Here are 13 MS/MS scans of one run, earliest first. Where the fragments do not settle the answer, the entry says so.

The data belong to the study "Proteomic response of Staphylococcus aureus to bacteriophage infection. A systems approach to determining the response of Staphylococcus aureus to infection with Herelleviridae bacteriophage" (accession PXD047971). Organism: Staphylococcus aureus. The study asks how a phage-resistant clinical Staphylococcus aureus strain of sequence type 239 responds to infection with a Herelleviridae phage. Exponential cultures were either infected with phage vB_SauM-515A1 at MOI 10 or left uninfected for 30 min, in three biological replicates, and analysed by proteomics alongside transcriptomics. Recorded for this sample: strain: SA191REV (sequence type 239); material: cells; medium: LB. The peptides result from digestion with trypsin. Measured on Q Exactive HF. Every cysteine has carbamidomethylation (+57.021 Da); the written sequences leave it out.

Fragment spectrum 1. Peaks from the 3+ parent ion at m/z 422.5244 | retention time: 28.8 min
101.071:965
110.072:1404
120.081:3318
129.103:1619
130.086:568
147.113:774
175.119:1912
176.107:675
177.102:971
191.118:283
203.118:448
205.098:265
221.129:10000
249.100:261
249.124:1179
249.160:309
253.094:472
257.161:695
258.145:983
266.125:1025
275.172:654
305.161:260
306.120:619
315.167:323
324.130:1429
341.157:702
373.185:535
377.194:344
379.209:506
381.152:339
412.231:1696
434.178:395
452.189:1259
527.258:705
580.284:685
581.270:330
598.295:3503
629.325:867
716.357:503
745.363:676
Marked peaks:
ion	m/z
y1 +R	175.119
Imm-H	110.072
Imm-F	120.081
ID: GPM[+15.9949]SHGSHFHR
Confidence in the match: 0.60
Alternatives: none of these (0.40)

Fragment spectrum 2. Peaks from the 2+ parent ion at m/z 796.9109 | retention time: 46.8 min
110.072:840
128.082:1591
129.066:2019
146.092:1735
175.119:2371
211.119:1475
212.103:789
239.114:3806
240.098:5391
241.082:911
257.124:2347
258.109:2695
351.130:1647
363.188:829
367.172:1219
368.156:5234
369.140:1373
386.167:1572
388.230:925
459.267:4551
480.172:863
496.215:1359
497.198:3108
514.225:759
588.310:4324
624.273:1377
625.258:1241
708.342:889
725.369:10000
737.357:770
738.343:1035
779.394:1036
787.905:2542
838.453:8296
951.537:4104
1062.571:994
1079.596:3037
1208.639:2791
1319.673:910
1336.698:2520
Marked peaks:
ion	m/z
y1 +R	175.119
y3 +NV	388.230
y4 +A	459.267
y5 +E	588.310
y6 +H	725.369
y6²⁺	363.188
y7 +I	838.453
y8 +I	951.537
y9 +Q	1079.596
y10 +E	1208.639
y11 +Q	1336.698
b2 +QQ	257.124
b4 +QE	514.225
y6-NH3	708.342
y9-NH3	1062.571
y11-NH3	1319.673
b2-H2O	239.114
b2-NH3	240.098
b3-H2O	367.172
b3-NH3	368.156
b4-H2O	496.215
b4-NH3	497.198
b5-H2O	624.273
b5-NH3	625.258
b6-H2O	737.357
b6-NH3	738.343
prec-H2O²⁺	787.905
internal QE	258.109
internal QQE	386.167
Imm-H	110.072
ID: QQQEQIIHEANVR
Confidence in the match: 0.99

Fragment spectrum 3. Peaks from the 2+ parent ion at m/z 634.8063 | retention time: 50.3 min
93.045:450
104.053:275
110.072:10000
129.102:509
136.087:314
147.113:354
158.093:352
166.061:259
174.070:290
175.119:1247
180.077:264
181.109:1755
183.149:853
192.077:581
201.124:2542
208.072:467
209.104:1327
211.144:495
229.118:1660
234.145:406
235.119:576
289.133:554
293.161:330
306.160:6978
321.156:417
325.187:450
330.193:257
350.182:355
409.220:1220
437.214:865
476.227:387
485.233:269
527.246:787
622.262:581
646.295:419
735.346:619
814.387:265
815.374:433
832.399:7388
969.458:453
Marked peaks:
ion	m/z
y1 +R	175.119
y2 +M	306.160
y5 +NSD	622.262
y6 +I	735.346
y7 +P	832.399
y8 +H	969.458
y8²⁺	485.233
b2 +DI	229.118
b4 +AH	437.214
y1-NH3	158.093
y2-NH3	289.133
y7-H2O	814.387
y7-NH3	815.374
y8-H2O²⁺	476.227
a2	201.124
a4	409.220
internal AH-CO	181.109
internal PI-CO	183.149
internal AH	209.104
internal PI	211.144
internal HP	235.119
internal PIN	325.187
internal PINSD	527.246
Imm-M	104.053
Imm-H	110.072
ID: DIAHPINSDMR
Confidence in the match: 0.99

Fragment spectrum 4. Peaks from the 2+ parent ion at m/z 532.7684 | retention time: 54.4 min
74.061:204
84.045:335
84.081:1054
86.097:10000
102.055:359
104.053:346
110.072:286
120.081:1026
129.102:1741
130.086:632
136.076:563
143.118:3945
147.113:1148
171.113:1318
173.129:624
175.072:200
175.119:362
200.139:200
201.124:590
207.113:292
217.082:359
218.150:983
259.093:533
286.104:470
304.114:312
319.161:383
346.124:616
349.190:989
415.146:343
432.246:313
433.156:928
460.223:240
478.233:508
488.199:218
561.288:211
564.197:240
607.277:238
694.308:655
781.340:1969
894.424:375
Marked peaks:
ion	m/z
y1 +K	147.113
y2 +A	218.150
y3 +M	349.190
y4 +E	478.233
y5 +E	607.277
y6 +S	694.308
y7 +S	781.340
y8 +I	894.424
b2 +GL	171.113
y1-H2O	129.102
y1-NH3	130.086
y2-H2O	200.139
y2-NH3	201.124
y4-H2O	460.223
a2	143.118
internal SS	175.072
internal SE	217.082
internal EE	259.093
internal SSE-H2O	286.104
internal SSE	304.114
internal SEE	346.124
internal SSEE	433.156
Imm-E-H2O	84.045
Imm-K-NH3	84.081
Imm-L/I	86.097
Imm-E	102.055
Imm-M	104.053
ID: GLISSEEMAK
Confidence in the match: 0.99

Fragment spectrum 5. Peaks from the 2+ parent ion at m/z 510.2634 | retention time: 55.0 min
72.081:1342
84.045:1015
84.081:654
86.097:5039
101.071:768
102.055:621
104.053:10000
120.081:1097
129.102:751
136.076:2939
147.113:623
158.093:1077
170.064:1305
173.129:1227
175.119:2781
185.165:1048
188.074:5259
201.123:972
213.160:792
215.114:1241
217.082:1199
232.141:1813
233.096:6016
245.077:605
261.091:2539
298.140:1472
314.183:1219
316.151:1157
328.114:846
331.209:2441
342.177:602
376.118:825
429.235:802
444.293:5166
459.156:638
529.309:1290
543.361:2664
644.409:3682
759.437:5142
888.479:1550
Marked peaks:
ion	m/z
y1 +R	175.119
y2 +G	232.141
y3 +V	331.209
y4 +I	444.293
y5 +V	543.361
y6 +T	644.409
y7 +D	759.437
y8 +E	888.479
b2 +ME	261.091
b3 +D	376.118
y1-NH3	158.093
y2-NH3	215.114
y3-NH3	314.183
b4-H2O	459.156
a2	233.096
internal TV-CO	173.129
internal VI-CO	185.165
internal TV	201.123
internal VI	213.160
internal DT	217.082
internal ED	245.077
internal DTV-H2O	298.140
internal DTV	316.151
internal DTVI	429.235
Imm-V	72.081
Imm-E-H2O	84.045
Imm-L/I	86.097
Imm-E	102.055
Imm-M	104.053
ID: MEDTVIVGR
Confidence in the match: 0.99

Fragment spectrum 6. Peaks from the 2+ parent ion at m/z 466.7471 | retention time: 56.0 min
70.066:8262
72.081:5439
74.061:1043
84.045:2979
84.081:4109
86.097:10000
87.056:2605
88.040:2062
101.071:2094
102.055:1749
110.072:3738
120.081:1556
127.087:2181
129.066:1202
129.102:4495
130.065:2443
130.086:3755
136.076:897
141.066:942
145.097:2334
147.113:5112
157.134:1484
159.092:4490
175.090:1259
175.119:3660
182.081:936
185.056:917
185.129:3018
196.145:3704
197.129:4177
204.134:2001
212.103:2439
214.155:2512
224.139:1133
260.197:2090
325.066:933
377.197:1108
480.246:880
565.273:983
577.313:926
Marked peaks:
ion	m/z
y1 +K	147.113
y2 +G	204.134
y4 +FE	480.246
y1-H2O	129.102
y1-NH3	130.086
b2-H2O	224.139
a1	101.071
a2	214.155
Imm-P	70.066
Imm-E-H2O	84.045
Imm-K-NH3	84.081
Imm-L/I	86.097
Imm-N	87.056
Imm-E	102.055
Imm-F	120.081
ID: QLPNFEGK
Confidence in the match: 0.90

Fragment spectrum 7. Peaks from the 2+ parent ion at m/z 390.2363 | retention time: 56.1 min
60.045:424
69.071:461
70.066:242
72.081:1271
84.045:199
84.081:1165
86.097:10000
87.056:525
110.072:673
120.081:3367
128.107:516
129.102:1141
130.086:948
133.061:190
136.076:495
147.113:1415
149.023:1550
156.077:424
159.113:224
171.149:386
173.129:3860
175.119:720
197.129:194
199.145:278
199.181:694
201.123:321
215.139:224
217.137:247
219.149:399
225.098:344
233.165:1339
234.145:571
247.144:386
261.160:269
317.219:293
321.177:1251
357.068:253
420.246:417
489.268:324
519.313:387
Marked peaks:
ion	m/z
y1 +K	147.113
y2 +S	234.145
y3 +S	321.177
y4 +V	420.246
y5 +V	519.313
b2 +LF	261.160
y1-H2O	129.102
y1-NH3	130.086
a2	233.165
internal VV-CO	171.149
internal VV	199.145
internal FV-CO	219.149
internal FV	247.144
Imm-S	60.045
Imm-V	72.081
Imm-K-NH3	84.081
Imm-L/I	86.097
Imm-F	120.081
ID: LFVVSSK
Confidence in the match: 0.99

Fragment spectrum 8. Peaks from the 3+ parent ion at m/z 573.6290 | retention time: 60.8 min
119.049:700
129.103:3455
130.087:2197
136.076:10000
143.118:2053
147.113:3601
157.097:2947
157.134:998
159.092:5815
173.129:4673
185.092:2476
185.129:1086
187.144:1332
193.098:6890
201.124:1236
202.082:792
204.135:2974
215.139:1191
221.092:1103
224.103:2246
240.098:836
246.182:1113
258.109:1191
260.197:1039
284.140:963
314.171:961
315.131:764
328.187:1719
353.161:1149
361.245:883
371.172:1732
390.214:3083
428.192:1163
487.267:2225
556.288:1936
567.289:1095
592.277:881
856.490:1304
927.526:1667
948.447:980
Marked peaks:
ion	m/z
y1 +K	147.113
y2 +I	260.197
y3 +T	361.245
y8	856.490
y9 +A	927.526
b2 +GY	221.092
y1-H2O	129.103
y1-NH3	130.087
a2	193.098
internal EIA	314.171
Imm-Y	136.076
ID: GYSNQEIASASHITIK
Confidence in the match: 0.90

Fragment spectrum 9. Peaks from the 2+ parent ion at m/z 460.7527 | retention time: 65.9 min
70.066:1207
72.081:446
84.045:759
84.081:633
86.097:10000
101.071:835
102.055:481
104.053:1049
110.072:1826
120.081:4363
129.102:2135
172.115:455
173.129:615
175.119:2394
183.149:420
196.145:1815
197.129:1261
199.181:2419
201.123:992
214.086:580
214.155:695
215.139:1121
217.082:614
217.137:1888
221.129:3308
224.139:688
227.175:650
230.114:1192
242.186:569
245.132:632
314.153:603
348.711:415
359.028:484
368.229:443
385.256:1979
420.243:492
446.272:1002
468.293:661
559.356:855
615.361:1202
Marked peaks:
ion	m/z
y1 +R	175.119
y3 +PI	385.256
y3-NH3	368.229
y4-CH4SO	468.293
y5-CH4SO	615.361
b2-H2O	224.139
a1	101.071
a2	214.155
Imm-P	70.066
Imm-Q-NH3	84.045
Imm-L/I	86.097
Imm-M	104.053
Imm-F	120.081
ID: QLFM[+15.9949]PIR
Confidence in the match: 0.65
Alternatives: none of these (0.35)

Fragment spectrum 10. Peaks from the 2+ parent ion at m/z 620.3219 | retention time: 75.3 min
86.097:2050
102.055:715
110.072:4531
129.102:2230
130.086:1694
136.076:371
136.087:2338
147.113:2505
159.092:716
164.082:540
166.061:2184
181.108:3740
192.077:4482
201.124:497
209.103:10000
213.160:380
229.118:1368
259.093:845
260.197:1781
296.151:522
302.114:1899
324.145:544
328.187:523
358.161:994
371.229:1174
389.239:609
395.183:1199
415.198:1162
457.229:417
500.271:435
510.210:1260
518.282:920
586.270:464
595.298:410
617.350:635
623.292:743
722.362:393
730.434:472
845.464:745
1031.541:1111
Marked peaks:
ion	m/z
y1 +K	147.113
y2 +L	260.197
y3 +E	389.239
y4 +E	518.282
y5 +V	617.350
y6 +I	730.434
y7 +D	845.464
y8 +W	1031.541
b2 +AH	209.103
b3 +W	395.183
b4 +D	510.210
b5 +I	623.292
b6 +V	722.362
y1-H2O	129.102
y1-NH3	130.086
y3-H2O	371.229
y4-H2O	500.271
a2	181.108
a5	595.298
internal DI-CO	201.124
internal IV	213.160
internal DI	229.118
internal EE	259.093
internal HW-CO	296.151
internal WD	302.114
internal HW	324.145
internal DIV	328.187
internal VEE	358.161
internal WDI	415.198
internal DIVE	457.229
Imm-L/I	86.097
Imm-E	102.055
Imm-H	110.072
Imm-W	159.092
ID: AHWDIVEELK
Confidence in the match: 0.99

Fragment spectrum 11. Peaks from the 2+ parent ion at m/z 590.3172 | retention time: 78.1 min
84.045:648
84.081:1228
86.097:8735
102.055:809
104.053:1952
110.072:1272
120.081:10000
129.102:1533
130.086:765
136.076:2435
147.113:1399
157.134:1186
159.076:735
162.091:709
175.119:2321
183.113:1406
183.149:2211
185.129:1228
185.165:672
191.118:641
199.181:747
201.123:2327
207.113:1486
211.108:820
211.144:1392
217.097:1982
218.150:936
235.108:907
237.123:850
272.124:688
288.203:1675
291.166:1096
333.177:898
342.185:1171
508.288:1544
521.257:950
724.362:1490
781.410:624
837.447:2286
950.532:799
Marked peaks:
ion	m/z
y1 +K	147.113
y3 +SG	291.166
y5 +TE	521.257
y7 +FL	781.410
y1-H2O	129.102
y1-NH3	130.086
b2-H2O	211.108
a1	102.055
a2	201.123
Imm-E-H2O	84.045
Imm-K-NH3	84.081
Imm-L/I	86.097
Imm-F	120.081
ID: EVGLFLTESGK
Confidence in the match: 0.85
Alternatives: none of these (0.15)
Apparently also in the isolation window: MPIITDVYAR (2+, m/z 589.82): y1 175.119, b3 342.185, y4 508.288, y6 724.362, y7 837.447, y8 950.532

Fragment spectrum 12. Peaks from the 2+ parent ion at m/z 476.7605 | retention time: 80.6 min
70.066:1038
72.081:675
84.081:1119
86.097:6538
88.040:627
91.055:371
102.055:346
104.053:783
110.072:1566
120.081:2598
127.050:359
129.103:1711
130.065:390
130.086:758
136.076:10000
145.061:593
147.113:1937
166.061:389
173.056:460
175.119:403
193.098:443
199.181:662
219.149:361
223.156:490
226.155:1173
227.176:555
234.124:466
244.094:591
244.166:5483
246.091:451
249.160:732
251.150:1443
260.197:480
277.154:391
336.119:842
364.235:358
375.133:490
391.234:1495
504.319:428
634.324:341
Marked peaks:
ion	m/z
y1 +K	147.113
y2 +P	244.166
y3 +F	391.234
y4 +I	504.319
b2 +DG	173.056
b3 +Y	336.119
y1-H2O	129.103
y1-NH3	130.086
y2-H2O	226.155
a1	88.040
a2	145.061
internal II-CO	199.181
internal II	227.176
internal YI-CO	249.160
internal YI	277.154
Imm-P	70.066
Imm-K-NH3	84.081
Imm-L/I	86.097
Imm-F	120.081
Imm-Y	136.076
ID: DGYIIFPK
Confidence in the match: 0.99

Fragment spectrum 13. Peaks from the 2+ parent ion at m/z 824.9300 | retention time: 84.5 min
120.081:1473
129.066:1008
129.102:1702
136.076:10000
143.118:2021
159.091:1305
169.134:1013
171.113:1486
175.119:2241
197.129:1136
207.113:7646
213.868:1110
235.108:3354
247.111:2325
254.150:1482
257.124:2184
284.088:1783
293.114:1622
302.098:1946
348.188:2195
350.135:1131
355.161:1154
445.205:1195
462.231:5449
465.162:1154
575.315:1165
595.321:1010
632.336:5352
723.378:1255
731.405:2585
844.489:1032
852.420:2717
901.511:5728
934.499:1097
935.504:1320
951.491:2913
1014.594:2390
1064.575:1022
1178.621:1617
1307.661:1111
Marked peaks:
ion	m/z
y4	348.188
y5 +N	462.231
y6 +I	575.315
y7 +G	632.336
y8 +V	731.405
y9 +L	844.489
y10 +G	901.511
y11 +I	1014.594
b2 +AY	235.108
y1-H2O	129.102
y5-NH3	445.205
a2	207.113
internal IG-CO	143.118
internal IG	171.113
internal EGD-H2O	284.088
internal YE	293.114
internal EGD	302.098
internal YEG	350.135
internal YEGD	465.162
Imm-Y	136.076
ID: AYEGDVIGLVGINGSGK
Confidence in the match: 0.99